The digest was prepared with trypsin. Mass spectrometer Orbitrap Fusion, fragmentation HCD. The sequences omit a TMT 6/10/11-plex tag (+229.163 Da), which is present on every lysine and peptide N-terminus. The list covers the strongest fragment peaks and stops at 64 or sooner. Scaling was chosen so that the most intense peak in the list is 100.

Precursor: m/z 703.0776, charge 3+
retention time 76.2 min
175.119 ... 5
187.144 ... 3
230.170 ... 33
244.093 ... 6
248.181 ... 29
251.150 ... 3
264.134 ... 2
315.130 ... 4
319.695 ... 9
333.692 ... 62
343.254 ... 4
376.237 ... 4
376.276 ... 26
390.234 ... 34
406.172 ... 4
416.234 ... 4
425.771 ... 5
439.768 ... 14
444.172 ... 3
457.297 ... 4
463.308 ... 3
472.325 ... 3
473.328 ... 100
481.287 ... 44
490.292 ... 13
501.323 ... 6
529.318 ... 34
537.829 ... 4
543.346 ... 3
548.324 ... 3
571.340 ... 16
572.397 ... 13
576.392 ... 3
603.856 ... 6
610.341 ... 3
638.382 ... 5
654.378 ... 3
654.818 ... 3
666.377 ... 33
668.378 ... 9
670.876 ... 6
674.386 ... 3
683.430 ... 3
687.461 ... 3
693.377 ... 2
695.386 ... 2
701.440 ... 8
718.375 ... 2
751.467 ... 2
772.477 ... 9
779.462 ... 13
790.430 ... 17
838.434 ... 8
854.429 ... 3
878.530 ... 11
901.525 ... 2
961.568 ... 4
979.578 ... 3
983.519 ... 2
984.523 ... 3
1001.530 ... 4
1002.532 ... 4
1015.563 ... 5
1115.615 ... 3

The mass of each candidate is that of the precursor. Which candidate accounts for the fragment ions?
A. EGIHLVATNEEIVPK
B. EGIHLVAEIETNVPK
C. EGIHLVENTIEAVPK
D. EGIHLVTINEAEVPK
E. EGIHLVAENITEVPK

The peptide is EGIHLVTINEAEVPK (D).

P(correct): 99%
Interpreted peaks: 230.17 tag ion; 244.09 int NE; 251.15 int IH; 315.13 int NEA; 333.69 b4++; 376.28 y1; 390.23 b5++; 416.23 b2; 439.77 b6++; 444.17 int NEAE; 473.33 y2; 481.29 b7-H2O++; 490.29 b7++; 501.32 a3; 529.32 b3; 537.83 b8-H2O++; 572.40 y3; 603.86 b9++; 638.38 a4; 666.38 b4; 668.38 b10++; 683.43 y4-H2O; 695.39 b11-NH3++; 701.44 y4; 751.47 a5; 772.48 y5; 779.46 b5; 878.53 b6; 901.53 y6; 961.57 b7-H2O; 979.58 b7; 1015.56 y7